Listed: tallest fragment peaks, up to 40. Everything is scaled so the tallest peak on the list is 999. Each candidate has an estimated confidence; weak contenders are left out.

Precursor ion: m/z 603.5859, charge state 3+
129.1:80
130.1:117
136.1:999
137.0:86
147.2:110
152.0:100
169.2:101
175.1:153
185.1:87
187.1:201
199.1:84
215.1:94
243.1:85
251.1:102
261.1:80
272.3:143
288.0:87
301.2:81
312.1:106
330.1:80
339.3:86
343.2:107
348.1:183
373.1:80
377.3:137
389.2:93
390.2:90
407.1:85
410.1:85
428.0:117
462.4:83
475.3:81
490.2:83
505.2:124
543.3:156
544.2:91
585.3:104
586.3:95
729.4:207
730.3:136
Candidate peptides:
1. T(+79.97)RS(+79.97)PS(+79.97)PTLGESLAPR 0.55
2. TRS(+79.97)PS(+79.97)PT(+79.97)LGESLAPR 0.20
3. T(+79.97)RS(+79.97)PSPT(+79.97)LGESLAPR 0.20
The doubt is over which residue is modified.
Organism: Mus musculus
Peak assignments, assuming the first:
129.1:80 "unknown"
130.1:117 "unknown"
136.1:999 "unknown"
137.0:86 "unknown"
147.2:110 "unknown"
152.0:100 "unknown"
169.2:101 "unknown"
175.1:153 "y1+"
185.1:87 "unknown"
187.1:201 "unknown"
199.1:84 "unknown"
215.1:94 "unknown"
243.1:85 "unknown"
251.1:102 "unknown"
261.1:80 "unknown"
272.3:143 "y2+"
288.0:87 "unknown"
301.2:81 "unknown"
312.1:106 "unknown"
330.1:80 "unknown"
339.3:86 "unknown"
343.2:107 "y3+"
348.1:183 "unknown"
373.1:80 "unknown"
377.3:137 "unknown"
389.2:93 "unknown"
390.2:90 "unknown"
407.1:85 "b3-H3PO4+"
410.1:85 "unknown"
428.0:117 "unknown"
462.4:83 "unknown"
475.3:81 "b7-H2O++"
490.2:83 "unknown"
505.2:124 "b3+"
543.3:156 "y5+"
544.2:91 "unknown"
585.3:104 "unknown"
586.3:95 "unknown"
729.4:207 "y7+"
730.3:136 "unknown"

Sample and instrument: Taxonomy: Mus musculus. Tandem mass spectra were obtained on Orbitrap Fusion Lumos. Low-resolution MS/MS; allow 0.5 m/z on fragment masses.